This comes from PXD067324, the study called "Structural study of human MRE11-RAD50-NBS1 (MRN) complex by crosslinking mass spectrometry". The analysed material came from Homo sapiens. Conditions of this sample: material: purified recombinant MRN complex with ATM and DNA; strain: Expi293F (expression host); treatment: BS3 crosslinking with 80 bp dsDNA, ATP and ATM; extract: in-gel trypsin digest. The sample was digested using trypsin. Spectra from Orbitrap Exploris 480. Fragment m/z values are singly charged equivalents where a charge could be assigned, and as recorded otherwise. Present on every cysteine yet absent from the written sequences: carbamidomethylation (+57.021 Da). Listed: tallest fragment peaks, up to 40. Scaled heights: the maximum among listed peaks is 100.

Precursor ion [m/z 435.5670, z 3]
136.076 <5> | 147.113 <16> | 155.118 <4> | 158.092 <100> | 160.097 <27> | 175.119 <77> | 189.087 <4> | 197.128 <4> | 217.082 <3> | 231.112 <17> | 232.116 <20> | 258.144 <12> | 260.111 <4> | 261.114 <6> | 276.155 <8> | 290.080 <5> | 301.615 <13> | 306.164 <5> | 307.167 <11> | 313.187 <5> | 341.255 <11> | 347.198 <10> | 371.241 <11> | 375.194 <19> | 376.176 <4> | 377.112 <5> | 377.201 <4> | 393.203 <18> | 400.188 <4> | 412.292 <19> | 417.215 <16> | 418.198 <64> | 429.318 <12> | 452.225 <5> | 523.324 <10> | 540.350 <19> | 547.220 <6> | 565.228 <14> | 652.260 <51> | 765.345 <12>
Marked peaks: 147.113 y1, 276.155 y2, 565.228 y4, 652.260 y5, 765.345 y6, 341.255 b3, 412.292 b4, 540.350 b5, 258.144 y2-H2O, 547.220 y4-H2O, 523.324 b5-NH3, 313.187 internal IAQ, 377.112 internal SEC
ID: KVIAQLSECEK, confident, 99%
Modified residues: only the fixed ones | Chemical formula: C55H97N15O19S | Matched intensity: 28% | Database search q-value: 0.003 | Species: Homo sapiens | Specificity: one end was not made by the enzyme | Residues whose order the peaks leave open: K1-I3, E8-C9